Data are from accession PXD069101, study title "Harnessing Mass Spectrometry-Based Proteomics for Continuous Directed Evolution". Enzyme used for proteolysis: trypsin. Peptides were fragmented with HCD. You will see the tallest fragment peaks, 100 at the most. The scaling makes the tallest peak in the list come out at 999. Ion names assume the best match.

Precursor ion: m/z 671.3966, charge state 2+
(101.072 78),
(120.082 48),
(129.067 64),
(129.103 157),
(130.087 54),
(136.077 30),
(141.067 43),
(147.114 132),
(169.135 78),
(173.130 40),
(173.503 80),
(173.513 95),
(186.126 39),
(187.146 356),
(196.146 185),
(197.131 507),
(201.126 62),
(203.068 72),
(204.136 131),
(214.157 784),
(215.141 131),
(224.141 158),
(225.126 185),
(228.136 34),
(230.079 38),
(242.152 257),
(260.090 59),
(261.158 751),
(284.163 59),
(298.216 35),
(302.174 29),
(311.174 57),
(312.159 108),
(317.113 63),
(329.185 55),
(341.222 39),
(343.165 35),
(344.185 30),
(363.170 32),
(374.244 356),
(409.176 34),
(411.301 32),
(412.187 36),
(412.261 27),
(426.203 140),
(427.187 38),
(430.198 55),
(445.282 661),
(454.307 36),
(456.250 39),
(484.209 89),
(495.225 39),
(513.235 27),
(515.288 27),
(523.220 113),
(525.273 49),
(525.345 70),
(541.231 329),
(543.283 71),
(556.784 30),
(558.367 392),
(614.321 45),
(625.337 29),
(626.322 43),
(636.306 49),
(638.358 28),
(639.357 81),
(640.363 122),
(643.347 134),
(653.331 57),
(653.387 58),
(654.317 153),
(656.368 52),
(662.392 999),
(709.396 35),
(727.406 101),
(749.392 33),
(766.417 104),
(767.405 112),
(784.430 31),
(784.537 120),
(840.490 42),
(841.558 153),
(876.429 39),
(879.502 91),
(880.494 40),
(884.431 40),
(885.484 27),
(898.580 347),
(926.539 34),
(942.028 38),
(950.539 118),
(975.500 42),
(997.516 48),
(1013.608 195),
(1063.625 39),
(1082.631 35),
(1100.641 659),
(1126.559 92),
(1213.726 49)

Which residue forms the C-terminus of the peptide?
K = lysine.

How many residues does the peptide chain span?
The peptide is 14 residues long.

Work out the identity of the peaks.
101.072 a1+, 129.103 y1-H2O+, 130.087 y1-NH3+, 147.114 y1+, 173.130 int(LS-CO), 186.126 y2-H2O+, 201.126 int(LS), 203.068 int(SD), 204.136 y2+, 214.157 a2+, 224.141 b2-H2O+, 225.126 b2-NH3+, 228.136 int(GGL), 230.079 int(DGG), 242.152 b2+, 260.090 int(SDG), 261.158 y3+, 298.216 int(LIA), 311.174 b3-H2O+, 312.159 b3-NH3+, 317.113 int(SDGG), 329.185 b3+, 341.222 int(GGLL), 343.165 int(DGGL), 374.244 y4+, 411.301 int(LLIA), 426.203 b4-H2O+, 427.187 b4-NH3+, 445.282 y5+, 484.209 b5-NH3+, 541.231 b6-NH3+, 558.367 y6+, 653.331 b7-H2O+, 654.317 b7-NH3+, 662.392 precursor-H2O++, 766.417 b8-H2O+, 767.405 b8-NH3+, 784.430 b8+, 784.537 y8+, 841.558 y9+, 879.502 b9-H2O+, 880.494 b9-NH3+, 898.580 y10+, 950.539 b10-H2O+, 1013.608 y11+, 1063.625 b11-H2O+, 1082.631 y12-H2O+, 1100.641 y12+, 1213.726 y13+

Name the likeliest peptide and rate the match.
QLSDGGLLIAIGGK
Estimated confidence: confident

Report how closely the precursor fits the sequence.
Compared with the calculated m/z (671.3905), the error amounts to +9.1 ppm.

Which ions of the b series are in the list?
b2, b3 and b8.